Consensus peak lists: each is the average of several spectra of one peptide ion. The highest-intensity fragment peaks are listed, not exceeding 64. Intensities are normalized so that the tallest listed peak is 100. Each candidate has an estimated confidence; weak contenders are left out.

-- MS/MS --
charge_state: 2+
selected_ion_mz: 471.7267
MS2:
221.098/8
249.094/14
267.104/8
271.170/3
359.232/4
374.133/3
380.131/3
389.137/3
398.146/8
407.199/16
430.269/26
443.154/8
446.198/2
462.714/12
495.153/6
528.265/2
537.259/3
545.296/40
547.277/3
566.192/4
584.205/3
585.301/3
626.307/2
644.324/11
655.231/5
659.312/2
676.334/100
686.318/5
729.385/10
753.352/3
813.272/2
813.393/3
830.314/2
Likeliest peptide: EHMDAALR [0.99]
Modified residues: none
Molecular formula: C38H63N13O13S
Intensity explained: 81%
Backbone bonds with an ion: 6 of 7
Order taken from the database: L7-R8
Assignments:
249.094 b2-H2O
267.104 b2
271.170 y2-NH3
359.232 y3
380.131 b3-H2O
389.137 internal MDAA
398.146 b3
407.199 y7^2+
430.269 y4
462.714 parent-H2O^2+
495.153 b4-H2O
528.265 y5-NH3
545.296 y5
566.192 b5-H2O
584.205 b5
655.231 b6
659.312 y6-NH3
676.334 y6
813.393 y7

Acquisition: The sample analysed here came from Zea mays. Ions fragmented via CID.